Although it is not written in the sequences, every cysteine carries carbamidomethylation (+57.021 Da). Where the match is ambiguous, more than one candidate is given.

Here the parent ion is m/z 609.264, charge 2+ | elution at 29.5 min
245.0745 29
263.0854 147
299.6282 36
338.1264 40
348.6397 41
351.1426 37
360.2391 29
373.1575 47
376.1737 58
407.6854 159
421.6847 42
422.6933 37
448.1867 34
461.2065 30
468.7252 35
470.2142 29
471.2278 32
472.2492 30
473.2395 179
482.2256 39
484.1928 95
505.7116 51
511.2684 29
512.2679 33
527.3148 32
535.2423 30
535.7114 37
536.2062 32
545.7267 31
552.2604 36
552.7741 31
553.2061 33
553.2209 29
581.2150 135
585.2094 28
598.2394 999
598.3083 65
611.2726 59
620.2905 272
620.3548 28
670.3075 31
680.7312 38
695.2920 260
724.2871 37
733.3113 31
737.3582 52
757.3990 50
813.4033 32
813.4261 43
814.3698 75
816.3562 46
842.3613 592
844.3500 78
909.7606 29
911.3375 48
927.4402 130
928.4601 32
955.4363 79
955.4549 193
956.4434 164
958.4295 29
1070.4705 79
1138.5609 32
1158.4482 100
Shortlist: {"MHSQNPFLDE": "very high, 99%"}
Modifications: none
Formula: C52H76N14O18S
Calculated mass: 1216.5183 Da
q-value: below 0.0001
Source protein: BMFP membrane fusogenic protein (CCNA_00526, A0A0H3C618)
Position in protein: 1-10
Protein's organism: Caulobacter vibrioides
Specificity: one end was not made by the enzyme
Residues the ladder does not order: M1-Q4
Assignments: 598.2394 [b5]; 842.3613 [b7]; 620.2905 [y5]; 695.2920 [b6]; 473.2395 [PFLD internal]; 263.0854 [y2]; 581.2150 [b5-NH3]; 484.1928 [b4]; 955.4363 [b8]; 1070.4705 [b9]; 814.3698 [a7]; 376.1737 [y3]; 421.6847 [b7^2+]; 338.1264 [b3-H2O]; 299.6282 [b5^2+]; 245.0745 [y2-H2O]

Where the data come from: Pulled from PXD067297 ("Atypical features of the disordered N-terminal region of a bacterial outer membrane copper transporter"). Sample species: Caulobacter vibrioides NA1000. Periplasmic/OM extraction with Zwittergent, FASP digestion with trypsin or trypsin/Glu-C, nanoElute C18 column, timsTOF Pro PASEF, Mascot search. The sample: strain: NA1000; medium: PYE. The protease here was trypsin. Mass spectrometer: timsTOF Pro.